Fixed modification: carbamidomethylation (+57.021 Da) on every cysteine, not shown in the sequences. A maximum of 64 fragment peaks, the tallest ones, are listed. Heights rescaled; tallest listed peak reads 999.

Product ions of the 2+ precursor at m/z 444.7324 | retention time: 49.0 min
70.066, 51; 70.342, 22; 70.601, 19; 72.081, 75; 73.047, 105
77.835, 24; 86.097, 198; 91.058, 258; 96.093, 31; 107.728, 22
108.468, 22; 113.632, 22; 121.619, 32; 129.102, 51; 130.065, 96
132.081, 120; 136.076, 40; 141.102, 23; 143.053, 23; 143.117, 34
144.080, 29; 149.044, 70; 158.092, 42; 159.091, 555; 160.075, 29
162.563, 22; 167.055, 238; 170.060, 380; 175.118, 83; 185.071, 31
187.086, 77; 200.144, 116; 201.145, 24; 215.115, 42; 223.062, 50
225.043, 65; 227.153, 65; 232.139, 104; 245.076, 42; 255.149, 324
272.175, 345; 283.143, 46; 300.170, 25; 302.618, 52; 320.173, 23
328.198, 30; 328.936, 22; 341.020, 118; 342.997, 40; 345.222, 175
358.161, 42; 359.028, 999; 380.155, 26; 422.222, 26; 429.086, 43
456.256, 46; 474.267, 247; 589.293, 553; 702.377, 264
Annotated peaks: y1 +R at 175.118 | y2 +G at 232.139 | y3 +L at 345.222 | y4 +E at 474.267 | y5 +D at 589.293 | y6 +L at 702.377 | b2 +WL at 300.170 | y1-NH3 at 158.092 | y2-NH3 at 215.115 | y3-NH3 at 328.198 | y4-H2O at 456.256 | a2 at 272.175 | int(LDE) at 358.161 | Imm-L/I at 86.097 | Imm-W at 159.091
First choice: WLDELGR, probability 99%
PTMs: none; Elemental formula: C40H61N11O12; Precursor mass error: +0.1 ppm; Matched intensity: 41%; Measured neutral mass: 887.450 Da

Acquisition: The sample under study is from Aspergillus brasiliensis CBS 101740. Digestion of the proteins employed trypsin. Source instrument: Q Exactive HF.